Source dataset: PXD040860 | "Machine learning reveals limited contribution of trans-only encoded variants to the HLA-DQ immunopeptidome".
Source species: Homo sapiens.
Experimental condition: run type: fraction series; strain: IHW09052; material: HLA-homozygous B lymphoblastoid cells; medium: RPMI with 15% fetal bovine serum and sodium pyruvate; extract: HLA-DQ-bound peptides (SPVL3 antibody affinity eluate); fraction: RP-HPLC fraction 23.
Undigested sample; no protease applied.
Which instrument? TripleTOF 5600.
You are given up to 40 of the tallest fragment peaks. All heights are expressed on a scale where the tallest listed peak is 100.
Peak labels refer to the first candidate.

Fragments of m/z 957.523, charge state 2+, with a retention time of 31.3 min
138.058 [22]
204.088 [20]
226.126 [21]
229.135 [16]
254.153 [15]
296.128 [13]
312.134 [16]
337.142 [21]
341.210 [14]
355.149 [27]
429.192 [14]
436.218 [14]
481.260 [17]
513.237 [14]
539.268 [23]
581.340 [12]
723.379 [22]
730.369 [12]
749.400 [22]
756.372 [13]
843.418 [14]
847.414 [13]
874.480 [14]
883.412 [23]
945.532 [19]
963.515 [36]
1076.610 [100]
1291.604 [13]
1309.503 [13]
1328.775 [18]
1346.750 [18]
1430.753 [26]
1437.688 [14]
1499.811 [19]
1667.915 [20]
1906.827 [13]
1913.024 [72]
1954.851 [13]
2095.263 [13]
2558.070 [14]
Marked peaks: 749.400 b8, 963.515 b10, 1076.610 b11, 1430.753 b14, 723.379 y7-18, 945.532 b10-18, 1499.811 b15-18
Best hit: GPSSLAVHTILPQESPALP
Confidence in the match: toss-up, 60%
Lower-ranked matches: none